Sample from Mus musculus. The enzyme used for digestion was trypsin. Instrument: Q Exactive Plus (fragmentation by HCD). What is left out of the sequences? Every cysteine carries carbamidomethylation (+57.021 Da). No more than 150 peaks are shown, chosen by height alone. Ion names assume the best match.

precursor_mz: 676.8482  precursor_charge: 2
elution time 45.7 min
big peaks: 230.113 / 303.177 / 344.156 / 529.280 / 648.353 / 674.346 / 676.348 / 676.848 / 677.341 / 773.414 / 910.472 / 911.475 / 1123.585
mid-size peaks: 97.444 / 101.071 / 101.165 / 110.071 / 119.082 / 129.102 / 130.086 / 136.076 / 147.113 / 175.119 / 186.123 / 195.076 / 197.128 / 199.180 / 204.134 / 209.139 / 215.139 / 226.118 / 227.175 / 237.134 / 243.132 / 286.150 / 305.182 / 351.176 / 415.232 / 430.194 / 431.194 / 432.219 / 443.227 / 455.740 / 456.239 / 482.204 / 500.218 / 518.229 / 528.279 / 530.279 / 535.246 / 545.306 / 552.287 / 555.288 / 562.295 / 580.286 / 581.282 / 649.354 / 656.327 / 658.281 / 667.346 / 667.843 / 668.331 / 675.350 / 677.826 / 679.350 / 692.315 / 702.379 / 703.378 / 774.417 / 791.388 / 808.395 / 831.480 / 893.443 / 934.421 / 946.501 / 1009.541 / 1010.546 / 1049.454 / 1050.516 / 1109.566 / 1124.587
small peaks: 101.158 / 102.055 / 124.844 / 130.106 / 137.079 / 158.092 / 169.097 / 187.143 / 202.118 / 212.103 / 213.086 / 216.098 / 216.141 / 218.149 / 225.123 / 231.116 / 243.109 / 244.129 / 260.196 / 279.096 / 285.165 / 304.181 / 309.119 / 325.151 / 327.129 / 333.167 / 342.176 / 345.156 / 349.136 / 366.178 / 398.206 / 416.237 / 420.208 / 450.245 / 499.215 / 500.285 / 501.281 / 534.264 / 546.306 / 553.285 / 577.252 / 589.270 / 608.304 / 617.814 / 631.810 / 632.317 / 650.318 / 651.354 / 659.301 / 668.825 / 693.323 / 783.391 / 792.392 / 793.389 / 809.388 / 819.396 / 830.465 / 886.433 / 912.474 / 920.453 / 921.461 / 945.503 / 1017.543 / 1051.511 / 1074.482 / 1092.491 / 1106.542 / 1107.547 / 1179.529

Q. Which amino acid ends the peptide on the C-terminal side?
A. Arginine, symbol R.

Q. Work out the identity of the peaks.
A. y1 +R at 175.119, y2 +Q at 303.177, y3 +E at 432.219, y4 +I at 545.306, y5 +E at 674.346, y6 +V at 773.414, y7 +H at 910.472, y7^2 at 455.740, y8 +V at 1009.541, y9 +N at 1123.585, y9^2 at 562.295, b2 +TQ at 230.113, b3 +N at 344.156, b4 +V at 443.227, b5 +H at 580.286, b6 +V at 679.350, b7 +E at 808.395, b9 +IE at 1050.516, y1-17 at 158.092, y2-18 at 285.165, y2-17 at 286.150, y4-17 at 528.279, y7-17 at 893.443, y10-17^2 at 617.814, b2-18 at 212.103, b2-17 at 213.086, b3-17 at 327.129, b10-17^2 at 581.282, a2 at 202.118, a4 at 415.232, a5 at 552.287, a6 at 651.354, precursor-17^2 at 668.331, precursor^2 at 676.848, VH-28 internal at 209.139, EI-28 internal at 215.139, EI-18 internal at 225.123, VH internal at 237.134, QN internal at 243.109, EI internal at 243.132, QNV internal at 342.176, NVH internal at 351.176, HVE internal at 366.178, NVHV internal at 450.245, Imm-Q at 101.071, Imm-E at 102.055, Imm-H at 110.071, EI-28 internal isotope at 216.141, b2 isotope at 231.116, y2 isotope at 304.181, b3 isotope at 345.156, a4 isotope at 416.237, y7^2 isotope at 456.239, y4 isotope at 546.306, a5 isotope at 553.285, y5 isotope at 675.350, y6 isotope at 774.417, y7 isotope at 911.475, y7 2nd isotope at 912.474, y8 isotope at 1010.546, b9 isotope at 1051.511, y9 isotope at 1124.587

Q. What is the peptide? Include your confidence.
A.
1) TQNVHVEIEQR	0.99

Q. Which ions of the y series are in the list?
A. y1, y2, y3, y4, y5, y6, y7, y8 and y9.

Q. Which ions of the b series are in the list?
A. b2, b3, b4, b5, b6, b7 and b9.

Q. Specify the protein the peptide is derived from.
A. Myosin phosphatase Rho-interacting protein (Mprip, P97434), residues 628 to 638; number of other genes with the same peptide: 2.

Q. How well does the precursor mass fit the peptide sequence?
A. The calculated m/z comes out at 676.8495, for an error of -1.9 ppm.